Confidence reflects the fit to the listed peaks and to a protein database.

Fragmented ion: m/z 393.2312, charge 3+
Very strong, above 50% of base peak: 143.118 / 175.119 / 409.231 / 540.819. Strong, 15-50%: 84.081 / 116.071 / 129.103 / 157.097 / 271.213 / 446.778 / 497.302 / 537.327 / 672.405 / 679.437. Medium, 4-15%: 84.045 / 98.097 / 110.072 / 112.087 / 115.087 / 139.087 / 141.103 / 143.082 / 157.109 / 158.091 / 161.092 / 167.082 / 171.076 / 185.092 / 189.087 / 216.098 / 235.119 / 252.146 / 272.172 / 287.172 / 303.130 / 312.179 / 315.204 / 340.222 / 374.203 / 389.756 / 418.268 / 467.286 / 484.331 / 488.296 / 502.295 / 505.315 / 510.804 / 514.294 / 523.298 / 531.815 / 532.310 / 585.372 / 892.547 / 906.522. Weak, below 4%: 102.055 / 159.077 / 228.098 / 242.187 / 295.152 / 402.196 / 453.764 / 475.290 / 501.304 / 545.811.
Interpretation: SPTGGIKKPHR (almost certain, 99%)
Modified residues: none; Molecular formula: C51H88N18O14; From protein: Histone H3.X (H3Y2, P0DPK5); Location: 31-41; Taxon: Homo sapiens; Neutral mass: 1176.672 Da; Cleavage: one end was not made by the enzyme; Order not shown by the fragments: S1-P2, I6-K7
Assignments: imm(K-NH3) 84.081, imm(H) 110.072, imm(R-NH3) 112.087, a2+ 157.097, y1-H2O+ 157.109, y1-NH3+ 158.091, TG internal 159.077, b2-H2O+ 167.082, y1+ 175.119, b2+ 185.092, TGG internal 216.098, PH internal 235.119, IK internal 242.187, y2-NH3+ 295.152, y2+ 312.179, y6++ 389.756, y3+ 409.231, y7++ 418.268, y8++ 446.778, y9-H2O++ 488.296, y9++ 497.302, y4+ 537.327, y8+ 892.547

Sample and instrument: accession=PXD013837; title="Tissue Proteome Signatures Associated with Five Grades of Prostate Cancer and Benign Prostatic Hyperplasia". Material from Homo sapiens was analysed. Label-free proteomics profiled prostate tissues from prostate cancer patients across five Gleason-based grades relative to benign prostatic hyperplasia to find proteins that separate low and high grade disease. This deposit contains only the five benign prostatic hyperplasia tissues. Experimental condition: material: prostate tissue; clinical group: benign prostatic hyperplasia. Peptides were produced with trypsin as the protease. Mass spectrometer Q Exactive, fragmentation HCD.